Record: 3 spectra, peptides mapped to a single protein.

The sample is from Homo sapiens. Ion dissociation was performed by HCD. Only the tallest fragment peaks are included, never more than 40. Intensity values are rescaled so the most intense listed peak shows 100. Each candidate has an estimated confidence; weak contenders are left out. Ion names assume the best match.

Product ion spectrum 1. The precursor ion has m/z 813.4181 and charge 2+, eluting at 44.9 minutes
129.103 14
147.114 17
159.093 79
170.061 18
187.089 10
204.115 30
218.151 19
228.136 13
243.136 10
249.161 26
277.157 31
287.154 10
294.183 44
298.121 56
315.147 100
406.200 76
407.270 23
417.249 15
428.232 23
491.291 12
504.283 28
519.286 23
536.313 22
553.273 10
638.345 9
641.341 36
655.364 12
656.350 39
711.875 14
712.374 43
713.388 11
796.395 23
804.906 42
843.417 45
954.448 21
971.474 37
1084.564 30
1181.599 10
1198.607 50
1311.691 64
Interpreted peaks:
147.11: y(1) +K
218.15: y(2) +A
417.25: y(4) +AQ
504.28: y(5) +S
641.34: y(6) +H
712.37: y(7) +A
843.42: y(8) +M
971.47: y(9) +Q
1084.56: y(10) +L
1198.61: y(11) +N
1311.69: y(12) +L
656.35: y(12)++
315.15: b(2) +WQ
428.23: b(3) +L
655.36: b(5) +NL
129.10: y(1)-H2O
954.45: y(9)-NH3
298.12: b(2)-NH3
553.27: b(9)-NH3++
287.15: a(2)
804.91: precursor-NH3++
228.14: internal-LN
159.09: Imm-W
Likeliest peptide: WQLNLQMAHSAQAK
Posterior probability: 0.99

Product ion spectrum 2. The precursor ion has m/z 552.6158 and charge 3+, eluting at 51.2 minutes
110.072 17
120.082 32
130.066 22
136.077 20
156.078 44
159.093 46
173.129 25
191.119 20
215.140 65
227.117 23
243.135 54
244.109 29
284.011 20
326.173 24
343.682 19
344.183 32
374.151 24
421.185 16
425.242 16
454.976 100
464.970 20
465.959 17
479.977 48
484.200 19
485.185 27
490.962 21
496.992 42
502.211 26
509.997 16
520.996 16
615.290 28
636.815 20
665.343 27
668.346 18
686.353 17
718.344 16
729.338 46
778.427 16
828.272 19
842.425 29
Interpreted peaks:
156.08: y(1) +H
227.12: y(2) +A
374.15: y(3) +M[Oxidation]
502.21: y(4) +Q
615.29: y(5) +L
729.34: y(6) +N
842.43: y(7) +L
243.14: b(2) +LE
344.18: b(3) +T
686.35: b(6) +VGW
484.20: y(4)-H2O
485.19: y(4)-NH3
665.34: y(6)-CH4SO
778.43: y(7)-CH4SO
326.17: b(3)-H2O
425.24: b(4)-H2O
668.35: b(6)-H2O
215.14: a(2)
244.11: internal-GW
110.07: Imm-H
159.09: Imm-W
Likeliest peptide: LETVGWQLNLQM[Oxidation]AH
Posterior probability: 0.99

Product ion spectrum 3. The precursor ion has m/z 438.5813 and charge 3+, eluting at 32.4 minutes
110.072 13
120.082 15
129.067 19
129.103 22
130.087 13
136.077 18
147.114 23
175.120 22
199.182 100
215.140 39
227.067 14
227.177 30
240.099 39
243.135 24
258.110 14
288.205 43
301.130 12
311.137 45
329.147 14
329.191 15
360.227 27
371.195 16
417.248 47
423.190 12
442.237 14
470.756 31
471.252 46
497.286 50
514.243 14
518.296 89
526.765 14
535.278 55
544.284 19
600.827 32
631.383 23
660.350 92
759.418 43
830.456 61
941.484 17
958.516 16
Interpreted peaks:
147.11: y(1) +K
360.23: y(3) +NV
497.29: y(4) +H
660.35: y(5) +Y
759.42: y(6) +V
830.46: y(7) +A
958.52: y(8) +Q
544.28: y(9)++ +E
600.83: y(10)++ +L
227.18: b(2) +IL
129.10: y(1)-H2O
130.09: y(1)-NH3
941.48: y(8)-NH3
471.25: y(8)-NH3++
535.28: y(9)-H2O++
199.18: a(2)
215.14: internal-LE-CO
240.10: internal-EQ-H2O
243.14: internal-LE
258.11: internal-EQ
301.13: internal-YH
311.14: internal-EQA-H2O
329.15: internal-EQA
371.20: internal-LEQ
514.24: internal-VYHN
110.07: Imm-H
136.08: Imm-Y
Likeliest peptide: ILEQAVYHNVK
Posterior probability: 0.99

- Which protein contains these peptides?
  COMM domain-containing protein 10 (COMMD10, Q9Y6G5).

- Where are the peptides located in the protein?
  ILEQAVYHNVK (78-88), LETVGWQLNLQMAH (134-147), WQLNLQMAHSAQAK (139-152).

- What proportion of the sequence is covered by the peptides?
  Residue count: 30 covered of 202 total (15%).